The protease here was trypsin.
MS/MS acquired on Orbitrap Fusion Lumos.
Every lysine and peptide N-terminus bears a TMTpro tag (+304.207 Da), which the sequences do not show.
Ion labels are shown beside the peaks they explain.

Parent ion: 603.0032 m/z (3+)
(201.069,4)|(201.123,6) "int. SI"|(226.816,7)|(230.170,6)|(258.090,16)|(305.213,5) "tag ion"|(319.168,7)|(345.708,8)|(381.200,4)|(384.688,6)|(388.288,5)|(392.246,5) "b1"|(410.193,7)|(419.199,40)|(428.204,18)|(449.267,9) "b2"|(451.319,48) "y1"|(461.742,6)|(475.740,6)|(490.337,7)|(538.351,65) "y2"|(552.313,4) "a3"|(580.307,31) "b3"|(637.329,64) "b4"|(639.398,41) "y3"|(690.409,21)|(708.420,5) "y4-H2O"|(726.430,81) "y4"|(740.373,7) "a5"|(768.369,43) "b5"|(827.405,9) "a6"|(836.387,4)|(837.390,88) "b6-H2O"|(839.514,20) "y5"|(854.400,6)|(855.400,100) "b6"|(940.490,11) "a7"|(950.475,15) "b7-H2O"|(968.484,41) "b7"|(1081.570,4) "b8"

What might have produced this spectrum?
SGMGMSIISTSK
Estimated probability: 99%

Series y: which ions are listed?
y1, y2, y3, y4 and y5.

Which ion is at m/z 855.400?
That's b6 at m/z 855.400, in other words the first 6 residues (SGMGMS), charge 1+.

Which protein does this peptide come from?
Small ribosomal subunit protein uS8 (rpsH, Q6MJ26), residues 96 to 107.

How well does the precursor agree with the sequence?
Calculated m/z 603.0032 implies an error of +0.1 ppm.